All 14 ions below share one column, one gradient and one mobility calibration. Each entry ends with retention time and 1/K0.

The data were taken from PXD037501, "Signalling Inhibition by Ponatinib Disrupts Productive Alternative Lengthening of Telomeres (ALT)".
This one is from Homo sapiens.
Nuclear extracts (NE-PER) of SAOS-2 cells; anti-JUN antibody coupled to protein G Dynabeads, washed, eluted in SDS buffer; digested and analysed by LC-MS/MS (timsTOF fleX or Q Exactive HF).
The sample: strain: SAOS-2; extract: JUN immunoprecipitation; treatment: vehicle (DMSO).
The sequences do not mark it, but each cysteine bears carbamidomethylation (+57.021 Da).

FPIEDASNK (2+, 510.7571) RT 23.3 min; 1/K0 = 0.776
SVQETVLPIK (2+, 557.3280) RT 40.4 min; 1/K0 = 0.827
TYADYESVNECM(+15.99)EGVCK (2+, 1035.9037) RT 31.8 min; 1/K0 = 1.089
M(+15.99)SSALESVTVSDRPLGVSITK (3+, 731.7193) RT 56.3 min; 1/K0 = 0.865
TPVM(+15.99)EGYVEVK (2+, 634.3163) RT 28.4 min; 1/K0 = 0.895
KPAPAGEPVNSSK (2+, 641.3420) RT 7.3 min; 1/K0 = 0.849
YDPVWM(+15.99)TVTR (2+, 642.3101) RT 45.4 min; 1/K0 = 0.869
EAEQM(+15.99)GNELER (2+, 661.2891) RT 12.9 min; 1/K0 = 0.872
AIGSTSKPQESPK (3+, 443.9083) RT 10.3 min; 1/K0 = 0.712
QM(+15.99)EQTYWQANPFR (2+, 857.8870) RT 52.2 min; 1/K0 = 1.002
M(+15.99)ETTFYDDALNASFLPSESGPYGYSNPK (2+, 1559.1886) RT 78.7 min; 1/K0 = 1.355
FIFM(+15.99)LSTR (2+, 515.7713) RT 58.8 min; 1/K0 = 0.807
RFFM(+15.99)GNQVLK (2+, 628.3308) RT 27.1 min; 1/K0 = 0.898
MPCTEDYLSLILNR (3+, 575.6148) RT 81.0 min; 1/K0 = 0.798